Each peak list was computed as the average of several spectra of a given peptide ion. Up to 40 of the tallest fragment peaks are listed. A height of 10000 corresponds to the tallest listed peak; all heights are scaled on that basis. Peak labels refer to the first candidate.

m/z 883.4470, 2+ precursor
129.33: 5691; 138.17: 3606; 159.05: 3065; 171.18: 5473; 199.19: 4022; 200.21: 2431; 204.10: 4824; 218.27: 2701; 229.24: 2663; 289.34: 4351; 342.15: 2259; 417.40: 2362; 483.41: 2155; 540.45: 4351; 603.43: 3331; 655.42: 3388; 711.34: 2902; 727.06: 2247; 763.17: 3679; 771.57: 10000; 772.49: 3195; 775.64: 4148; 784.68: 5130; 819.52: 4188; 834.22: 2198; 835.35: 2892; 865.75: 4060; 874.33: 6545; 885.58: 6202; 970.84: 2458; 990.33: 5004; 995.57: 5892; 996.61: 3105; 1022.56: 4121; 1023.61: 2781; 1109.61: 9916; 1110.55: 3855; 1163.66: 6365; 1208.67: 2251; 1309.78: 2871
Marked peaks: 218.27 -> y2, 289.34 -> y3, 417.40 -> y4, 603.43 -> y5, 771.57 -> y7, 885.58 -> y8, 1022.56 -> y9, 1109.61 -> y10, 1208.67 -> y11, 1309.78 -> y12, 655.42 -> y12(2+), 784.68 -> y14(2+), 834.22 -> y15(2+), 199.19 -> b2, 995.57 -> b9, 1163.66 -> b11, 171.18 -> a2, 874.33 -> precursor-H2O(2+), 159.05 -> Imm-W, 772.49 -> y7 M+1, 996.61 -> b9 M+1, 1023.61 -> y9 M+1, 1110.55 -> y10 M+1
Peptide: VVEETVSHNPAWQAAK (99%)
Explained intensity: 63%
Bond coverage: 12 of 15

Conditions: The origin of the sample is Zea mays. Fragmentation by HCD. Fragment masses are of low resolution, good to about 0.5 m/z.